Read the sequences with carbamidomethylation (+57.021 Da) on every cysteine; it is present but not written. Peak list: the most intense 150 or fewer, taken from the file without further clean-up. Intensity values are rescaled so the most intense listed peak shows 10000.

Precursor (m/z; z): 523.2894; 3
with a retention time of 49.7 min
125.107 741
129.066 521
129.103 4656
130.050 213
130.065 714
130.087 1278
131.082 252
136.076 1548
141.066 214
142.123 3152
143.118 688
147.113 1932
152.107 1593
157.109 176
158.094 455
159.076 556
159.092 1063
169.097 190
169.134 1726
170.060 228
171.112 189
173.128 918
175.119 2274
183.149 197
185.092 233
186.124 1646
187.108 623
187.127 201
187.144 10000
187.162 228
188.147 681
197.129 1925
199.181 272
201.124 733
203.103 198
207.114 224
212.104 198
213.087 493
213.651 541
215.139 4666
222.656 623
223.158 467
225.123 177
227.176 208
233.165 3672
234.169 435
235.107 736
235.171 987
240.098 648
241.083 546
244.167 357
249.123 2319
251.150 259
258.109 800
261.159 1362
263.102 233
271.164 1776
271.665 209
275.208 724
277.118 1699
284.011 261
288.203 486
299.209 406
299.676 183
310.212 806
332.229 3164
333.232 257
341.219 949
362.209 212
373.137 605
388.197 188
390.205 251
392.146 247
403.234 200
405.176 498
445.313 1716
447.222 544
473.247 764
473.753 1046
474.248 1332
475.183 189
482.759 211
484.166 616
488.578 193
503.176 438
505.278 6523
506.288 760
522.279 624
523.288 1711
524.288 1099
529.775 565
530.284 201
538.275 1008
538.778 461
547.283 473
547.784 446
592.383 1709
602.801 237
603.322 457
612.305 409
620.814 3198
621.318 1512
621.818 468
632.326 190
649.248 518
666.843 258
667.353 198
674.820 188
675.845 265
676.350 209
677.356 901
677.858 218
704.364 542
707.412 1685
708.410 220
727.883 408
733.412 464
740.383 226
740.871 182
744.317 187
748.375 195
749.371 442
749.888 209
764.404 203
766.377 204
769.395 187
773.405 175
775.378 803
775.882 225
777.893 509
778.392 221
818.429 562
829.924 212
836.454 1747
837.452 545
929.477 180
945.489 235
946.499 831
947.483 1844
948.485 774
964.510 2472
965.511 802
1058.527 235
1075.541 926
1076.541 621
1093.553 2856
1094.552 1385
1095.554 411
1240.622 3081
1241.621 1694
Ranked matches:
* LTIFEQEN[Deamidated]FLGKK: 99%
Calculated monoisotopic mass: 1566.8294 Da; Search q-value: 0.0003; Organism: Homo sapiens; Precursor neutral mass: 1566.846 Da
Peaks accounted for: 147.11 (y1), 275.21 (y2), 332.23 (y3), 445.31 (y4), 592.38 (y5), 707.41 (y6), 836.45 (y7), 964.51 (y8), 482.76 (y8^2), 1093.55 (y9), 547.28 (y9^2), 1240.62 (y10), 620.81 (y10^2), 677.36 (y11^2), 727.88 (y12^2), 215.14 (b2), 129.10 (y1-H2O), 130.09 (y1-NH3), 946.50 (y8-H2O), 947.48 (y8-NH3), 473.75 (y8-H2O^2), 474.25 (y8-NH3^2), 1075.54 (y9-H2O), 538.28 (y9-H2O^2), 612.31 (y10-NH3^2), 197.13 (b2-H2O), 310.21 (b3-H2O), 187.14 (a2), 523.29 (parent^3), 143.12 (int(LG-CO)), 171.11 (int(LG)), 186.12 (int(GK)), 233.17 (int(IF-CO)), 235.11 (int(N[Deamidated]F-CO)), 240.10 (int(EQ-H2O)), 249.12 (int(FE-CO)), 258.11 (int(EQ)), 261.16 (int(IF)), 263.10 (int(N[Deamidated]F)), 277.12 (int(FE)), 299.21 (int(LGK)), 362.21 (int(TIF)), 373.14 (int(QEN[Deamidated])), 390.21 (int(IFE)), 392.15 (int(EN[Deamidated]F)), 405.18 (int(FEQ)), 187.13 (int(GK) M+1), 188.15 (a2 M+1), 234.17 (int(IF-CO) M+1), 333.23 (y3 M+1), 538.78 (y9-H2O^2 M+1), 547.78 (y9^2 M+1), 621.32 (y10^2 M+1), 621.82 (y10^2 M+2), 677.86 (y11^2 M+1), 708.41 (y6 M+1), 837.45 (y7 M+1), 948.49 (y8-NH3 M+1), 965.51 (y8 M+1), 1076.54 (y9-H2O M+1), 1094.55 (y9 M+1), 1095.55 (y9 M+2), 1241.62 (y10 M+1)

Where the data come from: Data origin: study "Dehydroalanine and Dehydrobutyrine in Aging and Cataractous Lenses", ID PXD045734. organism=Homo sapiens. Conditions of this sample: material: lens fiber cells; extract: urea-insoluble fraction; lens region: outer nucleus. Proteins were digested with trypsin. Setup: Q Exactive, HCD.